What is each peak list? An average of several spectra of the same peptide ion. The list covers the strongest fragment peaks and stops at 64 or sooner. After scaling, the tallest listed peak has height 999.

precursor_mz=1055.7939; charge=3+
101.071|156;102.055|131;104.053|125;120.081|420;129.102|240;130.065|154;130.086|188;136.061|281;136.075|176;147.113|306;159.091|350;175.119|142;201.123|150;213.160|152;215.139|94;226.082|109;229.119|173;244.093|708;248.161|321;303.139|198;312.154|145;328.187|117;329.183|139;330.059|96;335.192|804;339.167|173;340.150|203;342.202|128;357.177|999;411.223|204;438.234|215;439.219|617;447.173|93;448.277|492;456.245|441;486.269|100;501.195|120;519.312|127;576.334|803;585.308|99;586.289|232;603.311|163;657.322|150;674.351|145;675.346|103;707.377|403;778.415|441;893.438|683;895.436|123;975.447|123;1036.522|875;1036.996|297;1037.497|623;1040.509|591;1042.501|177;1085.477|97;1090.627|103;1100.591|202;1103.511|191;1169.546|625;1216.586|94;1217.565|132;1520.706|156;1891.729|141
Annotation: a1 = 101.071, immonium E = 102.055, immonium M = 104.053, immonium F = 120.081, y1-H2O = 129.102, y1-NH3 = 130.086, y1 = 147.113, LS internal = 201.123, IV internal = 213.160, b2-H2O = 226.082, DI internal = 229.119, b2 = 244.093, y2 = 248.161, DIV internal = 328.187, a3 = 329.183, y3 = 335.192, b3-H2O = 339.167, b3-NH3 = 340.150, b3 = 357.177, b4-H2O = 438.234, b4-NH3 = 439.219, WEM internal = 447.173, y4 = 448.277, b4 = 456.245, y5 = 519.312, y6 = 576.334, b5-H2O = 585.308, b5-NH3 = 586.289, b5 = 603.311, b6-NH3 = 657.322, b6 = 674.351, b6 13C = 675.346, y7 = 707.377, y8 = 778.415, y9 = 893.438, y10 = 1040.509, b11 = 1103.511, y11 = 1169.546, b12 = 1216.586
First choice: QDIVFAGGGEELCWEMAC(cam)EFDAMGALSTK (0.99)
PTMs: carbamidomethylation on C18
Protein match: 3-oxoacyl-[acyl-carrier-protein] synthase 1 (fabB, P0A953)
Position in protein: 182-210
Organism: Escherichia coli
Stretches of unproven order: Q1-D2, G7-E11, C13-C18

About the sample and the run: Taxonomy: Escherichia coli. Ion dissociation was performed by HCD.